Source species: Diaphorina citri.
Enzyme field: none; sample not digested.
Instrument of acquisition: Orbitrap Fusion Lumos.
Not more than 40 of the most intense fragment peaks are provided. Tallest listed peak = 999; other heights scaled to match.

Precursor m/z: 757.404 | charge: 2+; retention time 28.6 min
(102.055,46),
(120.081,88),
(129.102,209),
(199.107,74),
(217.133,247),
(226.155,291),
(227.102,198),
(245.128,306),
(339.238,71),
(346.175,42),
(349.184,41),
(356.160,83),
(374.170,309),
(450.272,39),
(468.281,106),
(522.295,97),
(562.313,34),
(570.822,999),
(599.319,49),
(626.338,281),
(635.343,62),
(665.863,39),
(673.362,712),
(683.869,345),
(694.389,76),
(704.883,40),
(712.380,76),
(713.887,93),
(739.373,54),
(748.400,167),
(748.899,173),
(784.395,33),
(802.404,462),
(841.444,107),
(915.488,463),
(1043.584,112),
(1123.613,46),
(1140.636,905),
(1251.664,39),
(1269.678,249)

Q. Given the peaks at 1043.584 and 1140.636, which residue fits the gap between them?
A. Peak-to-peak difference 97.052; matches proline (P), residue mass 97.053.

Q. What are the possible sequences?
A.
#1 FPEPKIEPQVSRS [high]

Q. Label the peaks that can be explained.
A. {"immonium E": 102.055, "immonium F": 120.081, "internal PE-CO": 199.107, "a2": 217.133, "internal PK": 226.155, "internal PE": 227.102, "b2": 245.128, "internal PKI": 339.238, "a3": 346.175, "y3": 349.184, "b3-H2O": 356.160, "b3": 374.170, "internal EPKI": 468.281, "y9++": 522.295, "y10-NH3++": 562.313, "y10++": 570.822, "b5": 599.319, "y11-H2O++": 626.338, "y11++": 635.343, "y6": 673.362, "y12++": 683.869, "b6-H2O": 694.389, "b12++": 704.883, "parent-H2O++": 748.400, "parent-H2O++ 13C": 748.899, "y7-H2O": 784.395, "y7": 802.404, "b7": 841.444, "y8": 915.488, "y9": 1043.584, "y10-NH3": 1123.613, "y10": 1140.636, "y11-H2O": 1251.664, "y11": 1269.678}

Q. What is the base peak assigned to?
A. You are looking at y10++ at m/z 570.822, which corresponds to the last 10 residues (PKIEPQVSRS), charge 2+.

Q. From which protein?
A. ATP synthase-coupling factor 6, mitochondrial (LOC103507338, A0A1S3CXW6), residues 94 to 106.

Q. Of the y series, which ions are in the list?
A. y3, y6, y7, y8, y9, y10, y11 and y12.

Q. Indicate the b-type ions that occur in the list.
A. b2, b3, b5, b7 and b12.